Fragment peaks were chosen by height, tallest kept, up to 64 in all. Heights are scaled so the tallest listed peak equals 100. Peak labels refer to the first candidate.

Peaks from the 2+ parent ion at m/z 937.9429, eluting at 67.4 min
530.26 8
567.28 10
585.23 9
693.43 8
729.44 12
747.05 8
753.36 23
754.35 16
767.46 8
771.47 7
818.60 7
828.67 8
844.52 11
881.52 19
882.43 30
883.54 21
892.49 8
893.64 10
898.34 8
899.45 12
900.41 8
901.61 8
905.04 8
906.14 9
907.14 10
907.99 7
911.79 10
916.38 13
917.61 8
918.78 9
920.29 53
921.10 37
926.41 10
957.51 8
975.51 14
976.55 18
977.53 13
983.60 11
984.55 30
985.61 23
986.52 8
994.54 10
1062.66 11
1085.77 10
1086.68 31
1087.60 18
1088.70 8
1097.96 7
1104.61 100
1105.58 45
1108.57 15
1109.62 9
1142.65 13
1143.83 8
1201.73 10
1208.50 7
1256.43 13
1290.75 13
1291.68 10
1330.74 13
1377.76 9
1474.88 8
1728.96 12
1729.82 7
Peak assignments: 693.43 = y7, 893.64 = y9, 1104.61 = y11, 1290.75 = y12, 1377.76 = y13, 747.05 = y14^2, 882.43 = y17^2, 585.23 = b6, 771.47 = b7, 1728.96 = b17, 1086.68 = y11-H2O, 567.28 = b6-H2O, 753.36 = b7-H2O, 1087.60 = y11-H2O isotope, 1105.58 = y11 isotope, 1291.68 = y12 isotope, 1729.82 = b17 isotope
Best match: (-17.03)-QSIADSWPNSLDSSSAVK
Estimated probability: 90%
Other possibilities: -
Mods: cyclisation to pyroglutamate on the N-terminus
Elemental formula: C80H123N21O31
Theoretical neutral mass: 1873.8694 Da
Explained intensity: 37%
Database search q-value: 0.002
From protein: L-threonine 3-dehydrogenase (CD630_17920, Q187A2)
Residues: 273-290
Taxon: Clostridioides difficile
Stretches of unproven order: S2-A4, P8-N9, S10-L11, D12-V17

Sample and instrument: The sample under study is from Clostridioides difficile 630. Recorded for this sample: strain: 630Δerm; material: cells; extract: cytosolic protein fraction; medium: brain heart infusion (BHI) complex medium; time: late exponential phase; internal standard: 15N-labelled cells grown on 15N-CDCM. Proteins were proteolysed with trypsin. Instrument: LTQ Orbitrap Velos; fragmentation: CID. Fragment m/z values are accurate only to about 0.5.